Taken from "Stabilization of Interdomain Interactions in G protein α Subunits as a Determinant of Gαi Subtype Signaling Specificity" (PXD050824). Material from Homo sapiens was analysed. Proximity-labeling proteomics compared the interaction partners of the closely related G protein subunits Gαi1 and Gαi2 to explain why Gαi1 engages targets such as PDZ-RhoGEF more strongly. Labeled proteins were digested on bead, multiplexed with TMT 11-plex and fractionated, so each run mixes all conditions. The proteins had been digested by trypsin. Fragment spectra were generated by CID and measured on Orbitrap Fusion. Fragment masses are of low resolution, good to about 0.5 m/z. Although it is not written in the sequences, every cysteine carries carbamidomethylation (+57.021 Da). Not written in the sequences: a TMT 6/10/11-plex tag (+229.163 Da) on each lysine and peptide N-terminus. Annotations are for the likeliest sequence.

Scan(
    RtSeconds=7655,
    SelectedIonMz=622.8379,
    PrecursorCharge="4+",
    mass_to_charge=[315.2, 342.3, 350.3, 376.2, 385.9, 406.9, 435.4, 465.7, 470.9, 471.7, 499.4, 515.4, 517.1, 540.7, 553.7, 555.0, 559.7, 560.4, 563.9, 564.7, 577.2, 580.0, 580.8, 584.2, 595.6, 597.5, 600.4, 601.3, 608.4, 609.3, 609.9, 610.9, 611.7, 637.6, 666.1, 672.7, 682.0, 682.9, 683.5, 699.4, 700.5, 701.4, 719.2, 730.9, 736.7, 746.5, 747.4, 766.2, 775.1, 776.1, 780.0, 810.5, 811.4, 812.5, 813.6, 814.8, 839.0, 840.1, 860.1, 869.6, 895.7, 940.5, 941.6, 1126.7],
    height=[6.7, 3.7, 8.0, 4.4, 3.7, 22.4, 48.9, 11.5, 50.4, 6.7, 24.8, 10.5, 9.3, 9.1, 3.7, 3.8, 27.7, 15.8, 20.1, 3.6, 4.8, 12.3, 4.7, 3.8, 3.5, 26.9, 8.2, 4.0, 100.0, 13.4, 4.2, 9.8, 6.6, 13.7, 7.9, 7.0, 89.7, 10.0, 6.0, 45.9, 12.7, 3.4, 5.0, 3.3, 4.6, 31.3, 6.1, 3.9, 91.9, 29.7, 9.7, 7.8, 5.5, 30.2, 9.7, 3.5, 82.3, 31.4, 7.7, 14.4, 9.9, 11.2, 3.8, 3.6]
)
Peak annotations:
315.2 a1
342.3 y4++
350.3 b4++
376.2 y1
385.9 y5++
406.9 b5++
435.4 b6++
465.7 y6++
470.9 b7++
499.4 b8++
515.4 y7++
517.1 y12+++
540.7 y13+++
555.0 b9-H2O++
559.7 y14+++
563.9 b9++
580.0 y8++
597.5 y15+++
600.4 b3
601.3 b3 isotope
608.4 y9++ or y3-H2O
637.6 b10++
666.1 b11++
682.0 y10++
683.5 y4
699.4 b4
700.5 b4 isotope
746.5 y11++
775.1 y12++
780.0 b13++
810.5 y13++
812.5 b5
813.6 b5 isotope
839.0 y14++
860.1 b14++
869.6 b6
895.7 y15++
940.5 b7
941.6 b7 isotope
1126.7 b9
Peptide: IEQVIGAGEFGEVCSGHLK (prob. 99%)
Modified residues: only the fixed ones; Elemental formula: C104[13C]8H180N26[15N]2O33S; Mass error: +1.1 ppm; Share of listed intensity explained: 82%; Cleavages seen: 14 of 18; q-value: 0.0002; From protein: Ephrin type-B receptor 2 (EPHB2, P29323); Protein positions: 623-641; Neutral mass: 2487.322 Da